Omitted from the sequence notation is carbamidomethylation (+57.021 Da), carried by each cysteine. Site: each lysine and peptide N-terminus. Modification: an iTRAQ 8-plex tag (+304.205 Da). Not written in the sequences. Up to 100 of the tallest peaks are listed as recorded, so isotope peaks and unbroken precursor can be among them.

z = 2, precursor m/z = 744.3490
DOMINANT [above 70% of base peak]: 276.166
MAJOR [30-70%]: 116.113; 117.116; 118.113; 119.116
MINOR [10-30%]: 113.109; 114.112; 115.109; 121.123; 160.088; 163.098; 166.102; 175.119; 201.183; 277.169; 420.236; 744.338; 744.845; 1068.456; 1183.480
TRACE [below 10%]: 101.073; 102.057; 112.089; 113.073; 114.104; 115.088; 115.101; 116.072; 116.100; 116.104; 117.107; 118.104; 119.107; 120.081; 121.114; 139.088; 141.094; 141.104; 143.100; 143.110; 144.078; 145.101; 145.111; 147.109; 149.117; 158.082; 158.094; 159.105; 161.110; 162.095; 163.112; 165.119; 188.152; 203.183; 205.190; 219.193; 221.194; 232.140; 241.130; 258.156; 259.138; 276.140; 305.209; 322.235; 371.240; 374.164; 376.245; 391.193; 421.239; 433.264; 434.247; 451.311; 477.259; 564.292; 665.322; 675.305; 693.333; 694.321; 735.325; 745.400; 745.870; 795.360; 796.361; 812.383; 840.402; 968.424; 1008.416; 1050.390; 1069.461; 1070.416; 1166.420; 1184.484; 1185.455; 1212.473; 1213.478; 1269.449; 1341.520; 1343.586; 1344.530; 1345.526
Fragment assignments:
113.109	reporter
114.104	reporter
114.112	reporter
115.109	reporter
116.104	reporter
116.113	reporter
117.107	reporter
117.116	reporter
118.104	reporter
118.113	reporter
119.107	reporter
119.116	reporter
121.114	reporter
158.094	y1-NH3
175.119	y1
258.156	y2-H2O
259.138	y2-NH3
276.166	y2
277.169	y2 M+1
374.164	y3-NH3
391.193	y3
420.236	b1
421.239	b1 M+1
477.259	b2
564.292	b3
693.333	b4
795.360	y6
796.361	y6 M+1
840.402	b5
1068.456	y9
1069.461	y9 M+1
Possible identities:
#1 DGSEFQEDTR (prob. 99%)
Calculated monoisotopic mass: 1486.6843 Da
Precursor mass error: -0.6 ppm
Intensity explained: 58%
Backbone bonds with an ion: 8 of 9
Protein: Uncharacterized protein (MAE_21980, B0JG15)
Position in protein: 67-76
Species: Microcystis aeruginosa
Order not shown by the fragments: Q6-E7

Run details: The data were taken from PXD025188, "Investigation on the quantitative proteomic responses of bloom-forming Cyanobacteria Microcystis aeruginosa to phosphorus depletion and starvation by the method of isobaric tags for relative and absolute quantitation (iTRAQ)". The sample was obtained from Microcystis aeruginosa. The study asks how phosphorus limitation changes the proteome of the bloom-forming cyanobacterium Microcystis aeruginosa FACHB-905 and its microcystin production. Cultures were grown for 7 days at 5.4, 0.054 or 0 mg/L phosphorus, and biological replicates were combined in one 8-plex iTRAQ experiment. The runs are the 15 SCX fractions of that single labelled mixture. Proteolysis was carried out with trypsin. Mass spectrometer: Q Exactive HF. Fragmentation method: HCD.